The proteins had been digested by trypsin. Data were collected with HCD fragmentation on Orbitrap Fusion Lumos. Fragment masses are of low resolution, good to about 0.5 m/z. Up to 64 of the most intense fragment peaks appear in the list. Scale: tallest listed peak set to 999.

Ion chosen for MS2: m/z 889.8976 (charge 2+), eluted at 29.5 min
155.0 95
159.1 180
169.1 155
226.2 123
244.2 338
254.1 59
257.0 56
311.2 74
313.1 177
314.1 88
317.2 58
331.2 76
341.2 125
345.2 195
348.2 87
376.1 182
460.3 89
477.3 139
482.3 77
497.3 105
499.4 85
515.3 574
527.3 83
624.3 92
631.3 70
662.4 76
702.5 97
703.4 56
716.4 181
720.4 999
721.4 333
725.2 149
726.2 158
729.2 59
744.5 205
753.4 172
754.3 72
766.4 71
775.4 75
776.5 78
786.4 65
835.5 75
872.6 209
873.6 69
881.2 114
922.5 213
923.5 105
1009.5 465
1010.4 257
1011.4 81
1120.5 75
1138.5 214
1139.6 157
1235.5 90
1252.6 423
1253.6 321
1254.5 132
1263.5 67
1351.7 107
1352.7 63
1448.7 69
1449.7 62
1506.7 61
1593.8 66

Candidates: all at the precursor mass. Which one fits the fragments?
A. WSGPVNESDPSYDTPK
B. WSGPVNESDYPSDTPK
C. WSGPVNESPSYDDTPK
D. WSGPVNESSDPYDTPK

Pick D, WSGPVNESSDPYDTPK. How many b and y ions match? 13 for A, 13 for B, 13 for C and 15 for D.

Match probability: 0.99
Peak assignments:
m/z 226.2: y2-H2O
m/z 244.2: y2
m/z 313.1: b3-H2O
m/z 331.2: b3
m/z 345.2: y3
m/z 460.3: y4
m/z 499.4: a5
m/z 527.3: b5
m/z 624.3: b6-NH3
m/z 702.5: y6-H2O
m/z 720.4: y6
m/z 721.4: y6 iso1
m/z 725.2: y13^2
m/z 744.5: y14-H2O^2
m/z 753.4: b7-NH3
m/z 754.3: b7-NH3 iso1
m/z 835.5: y7
m/z 881.2: prec-H2O^2
m/z 922.5: y8
m/z 923.5: y8 iso1
m/z 1009.5: y9
m/z 1010.4: y9 iso1
m/z 1120.5: y10-H2O
m/z 1138.5: y10
m/z 1139.6: y10 iso1
m/z 1235.5: y11-NH3
m/z 1252.6: y11
m/z 1253.6: y11 iso1
m/z 1351.7: y12
m/z 1352.7: y12 iso1
m/z 1448.7: y13
m/z 1449.7: y13 iso1